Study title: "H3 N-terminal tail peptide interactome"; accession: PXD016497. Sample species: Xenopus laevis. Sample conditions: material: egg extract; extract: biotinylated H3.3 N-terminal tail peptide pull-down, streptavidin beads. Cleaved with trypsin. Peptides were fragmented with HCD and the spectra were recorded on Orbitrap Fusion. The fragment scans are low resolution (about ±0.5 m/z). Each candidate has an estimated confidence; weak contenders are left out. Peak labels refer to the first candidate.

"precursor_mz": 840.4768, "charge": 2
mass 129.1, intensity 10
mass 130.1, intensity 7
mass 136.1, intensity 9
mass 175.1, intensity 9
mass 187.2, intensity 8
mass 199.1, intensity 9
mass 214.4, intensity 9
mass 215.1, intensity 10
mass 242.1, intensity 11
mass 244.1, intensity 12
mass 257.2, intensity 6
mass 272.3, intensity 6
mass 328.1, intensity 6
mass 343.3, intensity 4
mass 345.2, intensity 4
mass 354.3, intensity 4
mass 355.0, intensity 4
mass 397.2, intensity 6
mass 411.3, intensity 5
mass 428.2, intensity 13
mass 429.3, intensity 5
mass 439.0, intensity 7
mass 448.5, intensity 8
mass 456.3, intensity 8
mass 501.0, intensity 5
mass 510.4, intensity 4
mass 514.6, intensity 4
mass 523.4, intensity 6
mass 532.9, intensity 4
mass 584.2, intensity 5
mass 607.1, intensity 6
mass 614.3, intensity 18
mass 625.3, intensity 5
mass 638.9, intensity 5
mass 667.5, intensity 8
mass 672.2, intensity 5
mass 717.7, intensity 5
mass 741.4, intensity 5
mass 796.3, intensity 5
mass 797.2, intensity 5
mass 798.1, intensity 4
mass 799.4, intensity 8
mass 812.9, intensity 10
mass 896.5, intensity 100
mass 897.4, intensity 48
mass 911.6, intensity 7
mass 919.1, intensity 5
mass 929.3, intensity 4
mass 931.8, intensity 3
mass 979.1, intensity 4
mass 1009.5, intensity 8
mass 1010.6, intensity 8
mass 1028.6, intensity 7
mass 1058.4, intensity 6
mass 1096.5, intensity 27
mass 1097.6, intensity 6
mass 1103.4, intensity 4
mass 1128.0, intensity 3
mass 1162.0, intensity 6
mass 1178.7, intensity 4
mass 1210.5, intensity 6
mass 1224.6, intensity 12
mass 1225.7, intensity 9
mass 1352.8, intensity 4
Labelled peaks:
175.1 y1
187.2 a2
215.1 b2
328.1 b3
428.2 a4
456.3 b4
799.4 y7
896.5 y8
897.4 y8 isotope
1009.5 y9
1096.5 y10
1097.6 y10 isotope
1224.6 y11
1225.7 y11 isotope
1352.8 y12
Call: TLLQQSLPPTAQQVR, 99%
Modifications: none | Theoretical neutral mass: 1678.9366 Da | Share of listed intensity explained: 48% | From protein: ADP-ribosylation factor-binding protein GGA1 (gga1.L, A0A1L8GNW8) | Organism: Xenopus laevis | Order taken from the database: T1-L2, P9-V14